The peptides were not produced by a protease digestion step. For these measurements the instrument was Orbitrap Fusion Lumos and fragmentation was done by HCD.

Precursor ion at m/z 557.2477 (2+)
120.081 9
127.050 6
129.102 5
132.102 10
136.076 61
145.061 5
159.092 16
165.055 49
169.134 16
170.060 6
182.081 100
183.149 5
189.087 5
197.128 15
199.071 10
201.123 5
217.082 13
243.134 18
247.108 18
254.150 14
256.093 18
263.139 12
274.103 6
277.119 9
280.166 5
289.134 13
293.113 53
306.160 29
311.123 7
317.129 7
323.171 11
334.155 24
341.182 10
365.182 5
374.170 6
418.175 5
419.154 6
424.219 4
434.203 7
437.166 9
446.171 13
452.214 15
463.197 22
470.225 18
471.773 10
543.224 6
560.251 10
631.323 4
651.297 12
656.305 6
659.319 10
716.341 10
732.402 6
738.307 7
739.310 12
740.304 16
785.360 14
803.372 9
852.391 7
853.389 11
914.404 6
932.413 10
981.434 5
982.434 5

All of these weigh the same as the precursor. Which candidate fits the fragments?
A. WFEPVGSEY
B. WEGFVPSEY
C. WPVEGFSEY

Answer: A
The b and y ions that match come to 10 for A, 5 for B and 5 for C.

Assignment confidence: almost certain
Fragment matches: 182.081 y1; 136.076 Imm-Y; 293.113 y2-H2O; 306.160 a2; 334.155 b2; 463.197 b3; 470.225 int(PVGSE); 256.093 int(GSE-H2O); 169.134 int(PV-CO); 159.092 Imm-W; 197.128 int(PV); 254.150 int(PVG); 785.360 b7-H2O; 217.082 int(SE); 651.297 y6; 659.319 b5; 716.341 b6; 341.182 int(PVGS); 199.071 int(SE-H2O); 932.413 b8; 560.251 b4; 803.372 b7; 437.166 y4-H2O; 120.081 Imm-F; 277.119 int(FE); 311.123 y2; 127.050 int(GS-H2O); 914.404 b8-H2O; 374.170 int(FEP); 274.103 int(GSE); 145.061 int(GS); 189.087 int(SE-CO); 631.323 a5